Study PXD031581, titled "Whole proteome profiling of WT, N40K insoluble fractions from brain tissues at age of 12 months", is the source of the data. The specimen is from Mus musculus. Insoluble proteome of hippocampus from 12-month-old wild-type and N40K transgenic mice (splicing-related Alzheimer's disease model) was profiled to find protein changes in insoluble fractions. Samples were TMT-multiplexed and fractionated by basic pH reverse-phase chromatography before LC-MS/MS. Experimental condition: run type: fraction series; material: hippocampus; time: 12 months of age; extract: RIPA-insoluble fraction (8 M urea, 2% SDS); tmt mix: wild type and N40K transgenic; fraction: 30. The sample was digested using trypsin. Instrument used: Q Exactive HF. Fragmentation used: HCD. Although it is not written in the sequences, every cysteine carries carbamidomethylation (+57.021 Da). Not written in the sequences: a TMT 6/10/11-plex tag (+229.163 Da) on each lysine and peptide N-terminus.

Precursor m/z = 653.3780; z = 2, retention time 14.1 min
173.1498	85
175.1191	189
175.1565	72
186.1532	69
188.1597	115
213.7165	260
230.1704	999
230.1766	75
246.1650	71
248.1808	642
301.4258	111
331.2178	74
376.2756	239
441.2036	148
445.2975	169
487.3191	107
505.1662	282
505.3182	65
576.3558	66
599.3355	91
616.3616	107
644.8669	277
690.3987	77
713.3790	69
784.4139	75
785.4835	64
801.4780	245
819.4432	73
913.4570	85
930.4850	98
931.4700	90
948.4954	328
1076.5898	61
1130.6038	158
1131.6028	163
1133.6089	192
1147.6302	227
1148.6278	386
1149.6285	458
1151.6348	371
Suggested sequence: TRENAEK
Estimated confidence: 99%
PTMs: only the fixed ones | Elemental formula: C49[13C]8H98N14[15N]2O18 | Theoretical neutral mass: 1304.7454 Da | Matched intensity: 33% | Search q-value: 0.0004 | Protein: Ketimine reductase mu-crystallin (Crym, O54983) | Protein's organism: Mus musculus | Neutral mass: 1304.741 Da | Order not shown by the fragments: none
Fragment annotation:
| m/z | ion |
|---|---|
| 230.1704 | intact tag |
| 331.2178 | b1 |
| 376.2756 | y1 |
| 487.3191 | b2 |
| 505.3182 | y2 |
| 576.3558 | y3 |
| 599.3355 | b3-NH3 |
| 616.3616 | b3 |
| 644.8669 | prec-NH3^2+ |
| 690.3987 | y4 |
| 713.3790 | b4-NH3 |
| 784.4139 | b5-NH3 |
| 819.4432 | y5 |
| 913.4570 | b6-NH3 |
| 930.4850 | b6 |